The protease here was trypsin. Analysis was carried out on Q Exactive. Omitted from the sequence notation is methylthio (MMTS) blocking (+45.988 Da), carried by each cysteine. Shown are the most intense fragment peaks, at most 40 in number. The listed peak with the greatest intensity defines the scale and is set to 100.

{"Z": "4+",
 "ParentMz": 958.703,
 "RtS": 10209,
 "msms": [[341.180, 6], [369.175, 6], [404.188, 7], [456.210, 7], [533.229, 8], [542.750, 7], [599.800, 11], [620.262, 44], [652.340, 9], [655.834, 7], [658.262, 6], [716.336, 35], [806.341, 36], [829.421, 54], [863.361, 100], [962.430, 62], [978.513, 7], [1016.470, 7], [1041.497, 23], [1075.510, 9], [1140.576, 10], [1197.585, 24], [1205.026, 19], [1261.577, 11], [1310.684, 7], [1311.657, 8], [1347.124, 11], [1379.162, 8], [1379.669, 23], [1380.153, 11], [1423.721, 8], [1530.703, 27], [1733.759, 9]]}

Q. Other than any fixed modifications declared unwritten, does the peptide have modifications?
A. Yes, record oxidation on M2.

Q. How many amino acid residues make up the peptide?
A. Residue count: 33.

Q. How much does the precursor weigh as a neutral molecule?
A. It is 3830.783 Da, since (m/z − 1.00728) × 4 gives that value.

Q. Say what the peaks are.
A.
863.36	y7
962.43	y8
829.42	b7
620.26	y5
806.34	y6
716.34	b6
1530.70	y13
1197.59	b11
1041.50	b9
1379.67	b24 2+ 13C
1205.03	y20 2+
1261.58	y21 2+
1140.58	b10
1075.51	y9
652.34	b6-CH4SO
1379.16	b24 2+
533.23	y4
655.83	b12 2+
404.19	y3
1310.68	b12
1016.47	y17 2+
456.21	int DPDK
341.18	int PDK
369.18	int PDVG

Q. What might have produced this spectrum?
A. VM(ox)RPTDIPDVGLLCDLLWSDPDKDIVGWSENDR, 0.99

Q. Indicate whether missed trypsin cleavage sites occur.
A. The missed-cleavage count is 1, with no cut after K23.

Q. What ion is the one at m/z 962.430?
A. The peak at m/z 962.430 is the ion y8, which here means the last 8 residues (VGWSENDR), charge 1+.

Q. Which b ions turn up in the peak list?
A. b6, b7, b9, b10, b11, b12 and b24.